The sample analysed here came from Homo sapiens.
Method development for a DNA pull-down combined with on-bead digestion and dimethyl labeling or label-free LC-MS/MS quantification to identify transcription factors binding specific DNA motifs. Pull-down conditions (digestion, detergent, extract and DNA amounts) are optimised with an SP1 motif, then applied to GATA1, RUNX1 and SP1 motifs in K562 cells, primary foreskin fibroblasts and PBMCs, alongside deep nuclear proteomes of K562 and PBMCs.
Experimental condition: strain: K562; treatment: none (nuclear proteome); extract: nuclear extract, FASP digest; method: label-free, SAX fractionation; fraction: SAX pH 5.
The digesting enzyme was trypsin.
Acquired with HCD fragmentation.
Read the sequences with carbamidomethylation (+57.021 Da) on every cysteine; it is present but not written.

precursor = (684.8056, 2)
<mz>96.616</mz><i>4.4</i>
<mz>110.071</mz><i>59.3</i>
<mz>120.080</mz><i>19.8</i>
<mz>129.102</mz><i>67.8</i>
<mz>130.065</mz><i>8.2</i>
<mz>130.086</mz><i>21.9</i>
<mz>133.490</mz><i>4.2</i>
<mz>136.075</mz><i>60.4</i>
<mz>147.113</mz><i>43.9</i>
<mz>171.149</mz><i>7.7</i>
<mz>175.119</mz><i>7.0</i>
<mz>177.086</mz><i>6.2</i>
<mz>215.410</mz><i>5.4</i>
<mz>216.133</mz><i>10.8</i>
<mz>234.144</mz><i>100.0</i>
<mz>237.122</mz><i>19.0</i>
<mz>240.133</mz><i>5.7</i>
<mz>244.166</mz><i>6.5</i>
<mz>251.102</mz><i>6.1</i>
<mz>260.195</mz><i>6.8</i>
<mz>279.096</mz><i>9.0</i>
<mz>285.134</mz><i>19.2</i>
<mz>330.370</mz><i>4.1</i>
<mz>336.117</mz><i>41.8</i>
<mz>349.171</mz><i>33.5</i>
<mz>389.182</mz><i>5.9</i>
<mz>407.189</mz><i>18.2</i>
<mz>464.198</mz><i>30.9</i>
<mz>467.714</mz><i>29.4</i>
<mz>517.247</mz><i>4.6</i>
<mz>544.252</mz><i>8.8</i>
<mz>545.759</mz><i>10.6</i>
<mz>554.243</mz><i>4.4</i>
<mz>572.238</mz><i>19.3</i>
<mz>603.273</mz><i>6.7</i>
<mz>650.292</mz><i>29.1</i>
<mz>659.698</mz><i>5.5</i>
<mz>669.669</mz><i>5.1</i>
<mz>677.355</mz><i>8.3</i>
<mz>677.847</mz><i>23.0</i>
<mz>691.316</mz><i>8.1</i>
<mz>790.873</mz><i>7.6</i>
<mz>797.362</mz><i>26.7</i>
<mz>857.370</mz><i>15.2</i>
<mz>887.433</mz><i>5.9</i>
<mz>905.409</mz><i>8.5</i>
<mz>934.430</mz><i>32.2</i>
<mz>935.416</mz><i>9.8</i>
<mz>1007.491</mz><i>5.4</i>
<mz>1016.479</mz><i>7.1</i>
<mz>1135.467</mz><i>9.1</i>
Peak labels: 147.113 = y1 +K, 234.144 = y2 +S, 349.171 = y3 +D, 464.198 = y4 +N(+0.98), 650.292 = y6 +SV, 797.362 = y7 +F, 934.430 = y8 +H, 467.714 = y8^2+, 517.247 = y9^2+ +V, 545.759 = y10^2+ +G, 603.273 = y11^2+ +D, 279.096 = b2 +YD, 336.117 = b3 +G, 572.238 = b5 +VH, 905.409 = b8 +FSV, 1135.467 = b10 +N(+0.98)D, 129.102 = y1-H2O, 130.086 = y1-NH3, 216.133 = y2-H2O, 251.102 = a2, 544.252 = a5, 285.134 = internal HF, 110.071 = immonium H, 120.080 = immonium F, 136.075 = immonium Y
Best match: YDGVHFSVN(+0.98)DSK (confidence 99%)
Mods: deamidation on N9 | Calculated monoisotopic mass: 1367.5994 Da | Cleavages seen: 10 of 11 | Organism: Homo sapiens